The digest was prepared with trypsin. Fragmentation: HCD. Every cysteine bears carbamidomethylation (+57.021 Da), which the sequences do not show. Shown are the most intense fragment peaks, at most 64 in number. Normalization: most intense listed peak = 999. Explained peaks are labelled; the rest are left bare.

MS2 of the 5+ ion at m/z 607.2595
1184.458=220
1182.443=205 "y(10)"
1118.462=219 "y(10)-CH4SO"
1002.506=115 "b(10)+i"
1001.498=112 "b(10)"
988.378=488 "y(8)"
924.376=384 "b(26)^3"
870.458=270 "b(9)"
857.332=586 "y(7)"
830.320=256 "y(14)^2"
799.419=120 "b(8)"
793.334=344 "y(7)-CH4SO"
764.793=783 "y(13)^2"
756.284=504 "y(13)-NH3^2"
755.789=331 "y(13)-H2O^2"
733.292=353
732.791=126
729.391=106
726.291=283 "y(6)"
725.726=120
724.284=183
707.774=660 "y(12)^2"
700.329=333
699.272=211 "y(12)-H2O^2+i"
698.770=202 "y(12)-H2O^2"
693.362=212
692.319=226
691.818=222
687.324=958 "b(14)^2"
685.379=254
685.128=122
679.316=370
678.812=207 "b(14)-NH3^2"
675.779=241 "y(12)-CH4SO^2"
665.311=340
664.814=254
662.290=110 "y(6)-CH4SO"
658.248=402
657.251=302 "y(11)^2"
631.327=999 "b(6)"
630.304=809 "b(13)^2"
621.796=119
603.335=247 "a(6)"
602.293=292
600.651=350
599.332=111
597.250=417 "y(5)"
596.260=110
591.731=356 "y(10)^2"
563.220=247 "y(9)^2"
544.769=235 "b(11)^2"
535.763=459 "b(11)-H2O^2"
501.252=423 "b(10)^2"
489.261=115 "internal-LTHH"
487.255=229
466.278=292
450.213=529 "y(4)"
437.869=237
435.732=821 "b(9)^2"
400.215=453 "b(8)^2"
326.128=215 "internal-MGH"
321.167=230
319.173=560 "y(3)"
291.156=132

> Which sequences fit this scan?
- AALTHHPAAMSNGNMNTMGHMMEM(ox)MGSR - fairly confident
- AALTHHPAAMSNGNMNTMGHMMEMM(ox)GSR - doubtful